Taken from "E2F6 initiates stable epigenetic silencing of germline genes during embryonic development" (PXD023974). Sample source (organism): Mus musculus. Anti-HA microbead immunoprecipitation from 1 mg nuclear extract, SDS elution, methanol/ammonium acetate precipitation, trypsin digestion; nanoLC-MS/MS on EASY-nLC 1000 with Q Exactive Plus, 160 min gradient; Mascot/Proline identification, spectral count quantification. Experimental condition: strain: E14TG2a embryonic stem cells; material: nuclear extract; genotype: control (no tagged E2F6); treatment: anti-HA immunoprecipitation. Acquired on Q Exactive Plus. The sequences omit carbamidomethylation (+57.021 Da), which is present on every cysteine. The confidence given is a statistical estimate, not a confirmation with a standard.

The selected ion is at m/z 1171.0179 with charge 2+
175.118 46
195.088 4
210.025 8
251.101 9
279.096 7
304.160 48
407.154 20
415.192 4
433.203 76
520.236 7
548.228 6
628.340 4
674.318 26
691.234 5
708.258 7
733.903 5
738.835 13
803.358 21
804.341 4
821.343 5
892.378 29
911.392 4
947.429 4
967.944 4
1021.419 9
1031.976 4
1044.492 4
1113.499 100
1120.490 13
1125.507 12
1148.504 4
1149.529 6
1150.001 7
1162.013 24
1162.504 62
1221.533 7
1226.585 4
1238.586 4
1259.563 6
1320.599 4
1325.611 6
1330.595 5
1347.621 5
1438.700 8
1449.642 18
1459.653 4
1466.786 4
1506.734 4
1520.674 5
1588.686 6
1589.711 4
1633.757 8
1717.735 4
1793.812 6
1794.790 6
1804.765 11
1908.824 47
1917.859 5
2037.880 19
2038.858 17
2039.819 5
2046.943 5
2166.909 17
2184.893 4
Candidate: DYQLSEEEARVEALCDEER, probability 99%
Mods: only the fixed ones
Theoretical neutral mass: 2340.0176 Da
Cleavages seen: 16 of 18
Source protein: Splicing factor, suppressor of white-apricot homolog (Sfswap, Q3USH5)
Protein's organism: Mus musculus
Neutral mass: 2340.021 Da
Order taken from the database: S5-E6, A9-R10
Ions assigned:
y1 175.118
a2 251.101
b2 279.096
y2 304.160
b3 407.154
y3-18 415.192
y3 433.203
b4 520.236
y4 548.228
y11^2 674.318
y5-17 691.234
y5 708.258
y12^2 738.835
y13^2 803.358
y6 821.343
y7 892.378
y15^2 911.392
y16^2 967.944
y8 1021.419
y17^2 1031.976
y18^2 1113.499
y9 1120.490
p-18^2 1162.013
p-17^2 1162.504
b10 1221.533
y10-17 1259.563
b11 1320.599
y11-17 1330.595
y11 1347.621
b12 1449.642
y12-17 1459.653
b13 1520.674
y13-17 1588.686
y13-17 M+1 1589.711
b14 1633.757
y14-17 1717.735
b15 1793.812
b15 M+1 1794.790
y15-17 1804.765
b16 1908.824
y16-17 1917.859
b17 2037.880
b17 M+1 2038.858
b18 2166.909